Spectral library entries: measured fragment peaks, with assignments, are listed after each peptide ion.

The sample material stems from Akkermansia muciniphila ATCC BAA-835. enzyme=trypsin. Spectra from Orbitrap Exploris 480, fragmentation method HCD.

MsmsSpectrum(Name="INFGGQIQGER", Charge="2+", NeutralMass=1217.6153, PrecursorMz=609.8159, productMz=[110.071, 110.171, 120.081, 129.102, 136.075, 141.102, 147.112, 159.077, 170.092, 171.149, 175.119, 183.113, 186.088, 187.072, 200.139, 205.097, 211.108, 218.095, 228.134, 234.123, 235.121, 243.108, 244.164, 262.118, 279.146, 319.140, 330.182, 342.183, 355.071, 358.176, 361.183, 375.203, 387.202, 390.178, 415.198, 472.218, 489.242, 496.250, 501.242, 527.245, 536.243, 583.246, 600.272, 601.303, 602.326, 617.307, 713.358, 730.384, 734.401, 770.382, 787.405, 827.398, 844.428, 858.432, 941.441, 974.468, 991.496, 993.466, 1001.476, 1019.454, 1079.594, 1088.511, 1105.539, 1116.506], y=[6, 3, 15, 13, 3, 3, 3, 2, 3, 3, 10, 12, 2, 2, 8, 4, 12, 3, 50, 14, 3, 2, 2, 7, 2, 3, 3, 2, 2, 2, 20, 4, 2, 4, 4, 6, 29, 8, 2, 2, 3, 2, 3, 4, 27, 3, 4, 12, 2, 4, 38, 5, 100, 2, 3, 4, 96, 4, 6, 2, 3, 9, 28, 12], annotation=["", "", "imm(F)", "", "", "", "", "int GE-CO", "", "", "y1", "", "int GQ", "int GE", "a2", "int FG", "b2-NH3", "", "b2", "int NF-CO", "", "int GGQ", "", "int NF", "", "int NFG", "", "", "", "b3-NH3", "y3", "b3", "", "int FGGQ", "b4-NH3", "b5-NH3", "b5", "y9(2+)", "", "", "", "", "b6-NH3", "precursor-NH3(2+)", "y5", "b6", "b7-NH3", "b7", "", "y7-NH3", "y7", "y8-NH3", "y8", "", "", "y9-NH3", "y9", "", "", "", "", "y10-NH3", "y10", ""])
Probability: 0.99

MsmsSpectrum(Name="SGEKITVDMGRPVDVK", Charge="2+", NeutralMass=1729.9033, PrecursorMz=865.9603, productMz=[102.055, 129.102, 135.187, 145.061, 147.113, 240.134, 246.181, 258.145, 274.103, 361.208, 384.188, 402.199, 487.288, 497.272, 515.283, 557.329, 598.320, 616.330, 656.317, 665.367, 665.868, 697.387, 715.399, 729.411, 729.912, 743.372, 743.873, 770.452, 773.398, 792.906, 793.408, 793.919, 801.912, 802.412, 822.438, 830.426, 844.431, 848.427, 851.652, 855.900, 856.956, 857.451, 857.656, 858.411, 861.668, 861.911, 862.159, 870.408, 901.494, 971.463, 999.496, 1016.521, 1018.515, 1084.549, 1088.541, 1115.589, 1174.590, 1198.628, 1199.617, 1216.637, 1312.712, 1329.721, 1370.728, 1485.739], y=[4, 93, 3, 5, 8, 16, 37, 6, 11, 7, 6, 32, 13, 22, 71, 16, 5, 20, 5, 3, 3, 9, 14, 15, 18, 40, 41, 16, 4, 13, 16, 9, 9, 11, 4, 19, 6, 4, 3, 3, 17, 30, 5, 4, 5, 18, 24, 4, 42, 12, 4, 43, 7, 6, 7, 30, 12, 6, 5, 100, 3, 35, 4, 20], annotation=["imm(E)", "y1-H2O", "", "b2", "y1", "int EK-H2O", "y2", "int EK", "b3", "y3", "b4-H2O", "b4", "a5", "b5-H2O", "b5", "y5", "b6-H2O", "b6", "", "y12(2+)", "y12(2+) 13C", "b7-H2O", "b7", "y13(2+)", "y13(2+) 13C", "b14(2+)", "b14(2+) 13C", "y7", "", "b15(2+)", "b15(2+) 13C", "", "", "", "y15(2+)", "b8", "", "", "", "", "precursor-H2O(2+)", "precursor-NH3(2+)", "", "", "", "", "", "", "y8", "", "y9-NH3", "y9", "", "", "", "y10", "b11", "y11-H2O", "y11-NH3", "y11", "", "y12", "", "b14"])
Probability: 0.99

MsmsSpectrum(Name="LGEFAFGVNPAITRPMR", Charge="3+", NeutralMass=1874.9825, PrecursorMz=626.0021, productMz=[101.071, 102.055, 104.053, 110.071, 120.081, 129.102, 136.076, 143.118, 169.097, 171.113, 175.119, 187.071, 191.119, 199.181, 215.140, 219.113, 249.124, 272.160, 277.118, 300.155, 326.171, 334.141, 403.213, 405.175, 416.265, 419.227, 447.224, 462.757, 471.272, 473.241, 490.267, 518.256, 528.294, 553.319, 577.827, 606.338, 620.326, 643.338, 648.842, 649.343, 666.409, 667.414, 671.357, 679.872, 705.381, 715.391, 762.378, 763.380, 788.925, 795.448, 796.451, 834.454, 853.446, 861.445, 862.451, 865.497, 881.960, 895.521, 924.509, 941.539, 996.565, 1038.542, 1055.575, 1090.559], y=[3, 15, 3, 4, 21, 11, 6, 6, 3, 21, 9, 7, 5, 3, 3, 6, 5, 4, 6, 23, 3, 11, 6, 7, 5, 4, 4, 3, 10, 4, 4, 3, 15, 7, 11, 76, 3, 4, 4, 5, 3, 3, 4, 100, 3, 83, 9, 10, 49, 5, 5, 3, 9, 8, 9, 3, 32, 4, 8, 6, 3, 4, 3, 5], annotation=["", "imm(E)", "imm(M)", "", "imm(F)", "", "", "a2", "int PA", "b2", "y1", "int GE", "int FA-CO", "", "int IT", "int FA", "int EF-CO", "a3", "int EF", "b3", "", "int GEF", "y3", "int GEFA", "", "a4", "b4", "y8-NH3(2+)", "y8(2+)", "", "a5", "b5", "y9(2+)", "", "y10(2+)", "y11(2+)", "precursor-NH3(3+)", "y5-NH3", "", "", "", "", "y12-NH3(2+)", "y12(2+)", "", "y13(2+)", "", "", "y14(2+)", "", "", "", "y15(2+)", "", "", "", "y16(2+)", "", "y8-NH3", "y8", "", "", "y9", ""])
Probability: 0.99

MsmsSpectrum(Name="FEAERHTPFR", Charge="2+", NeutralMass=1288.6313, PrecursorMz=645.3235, productMz=[110.072, 112.087, 120.081, 129.102, 129.114, 147.113, 157.110, 175.119, 186.124, 199.181, 249.124, 268.167, 277.119, 283.176, 304.162, 305.164, 370.218, 402.216, 407.227, 419.240, 460.260, 473.917, 496.709, 498.756, 507.268, 520.286, 531.789, 554.292, 567.799, 601.355, 602.315, 602.641, 602.975, 606.298, 614.793, 615.305, 615.812, 619.303, 623.310, 627.378, 627.804, 628.349, 633.299, 636.320, 636.814, 639.650, 639.986, 647.348, 657.347, 746.395, 746.885, 770.364, 780.399, 782.415, 796.426, 827.387, 852.953, 871.412, 965.517, 996.497, 1062.568, 1087.525, 1115.534, 1133.547], y=[11, 6, 13, 50, 6, 9, 7, 68, 12, 24, 12, 7, 11, 17, 8, 10, 8, 13, 37, 18, 6, 8, 10, 11, 65, 12, 94, 7, 8, 22, 9, 7, 6, 8, 9, 13, 14, 7, 56, 19, 22, 55, 14, 37, 100, 25, 18, 7, 27, 9, 9, 8, 64, 7, 6, 8, 6, 13, 6, 18, 33, 18, 19, 12], annotation=["imm(H)", "imm(R-NH3)", "imm(F)", "", "imm(R)", "", "y1-H2O", "y1", "", "", "a2", "", "b2", "", "", "y2-NH3", "", "y3-NH3", "y6(2+)", "y3", "", "", "", "y8-NH3(2+)", "y8(2+)", "y4", "", "", "", "", "", "", "", "", "", "", "", "", "", "", "", "", "b5", "precursor-H2O(2+)", "precursor-NH3(2+)", "", "", "", "y5", "", "", "b6", "", "", "y6-NH3", "", "", "b7", "", "y8-NH3", "", "a9", "b9", ""])
Probability: 0.99